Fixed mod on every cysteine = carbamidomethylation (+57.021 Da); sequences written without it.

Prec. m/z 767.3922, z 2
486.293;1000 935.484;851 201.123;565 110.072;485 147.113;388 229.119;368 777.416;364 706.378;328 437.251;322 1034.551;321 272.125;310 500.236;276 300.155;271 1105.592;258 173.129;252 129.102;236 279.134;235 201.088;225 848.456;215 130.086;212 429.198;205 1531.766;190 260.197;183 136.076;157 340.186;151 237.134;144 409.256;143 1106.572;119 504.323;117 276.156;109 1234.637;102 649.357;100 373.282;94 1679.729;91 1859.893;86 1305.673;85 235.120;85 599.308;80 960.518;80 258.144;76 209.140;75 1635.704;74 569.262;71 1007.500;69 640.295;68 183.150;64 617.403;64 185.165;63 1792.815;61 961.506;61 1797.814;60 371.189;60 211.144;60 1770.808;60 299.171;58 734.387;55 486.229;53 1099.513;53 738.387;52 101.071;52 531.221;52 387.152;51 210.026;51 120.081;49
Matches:
* DIAEAVSAAGYPLEK (confident, 99%)
Modified residues: none; Elemental formula: C68H108N16O24; Mass error: -1.6 ppm; Cleavages seen: 12 of 14; Neutral mass: 1532.770 Da; Residues whose order the peaks leave open: D1-I2, P12-L13
Peak annotations:
y(4): 486.29
y(9): 935.48
a(2): 201.12
y(1): 147.11
b(2): 229.12
y(7): 777.42
y(6): 706.38
y(10): 1034.55
int AEA: 272.13
b(5): 500.24
b(3): 300.16
y(11): 1105.59
y(1)-H2O: 129.10
int AE: 201.09
y(8): 848.46
y(1)-NH3: 130.09
b(4): 429.20
Imm-Y: 136.08
int PLE: 340.19
y(2): 276.16
y(12): 1234.64
y(5): 649.36
y(13): 1305.67
b(6): 599.31
y(2)-H2O: 258.14
int PL-CO: 183.15
int PL: 211.14

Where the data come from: Proteins were cut into peptides with trypsin. Processing: isotope clusters collapsed and converted to charge 1; other peaks left as measured.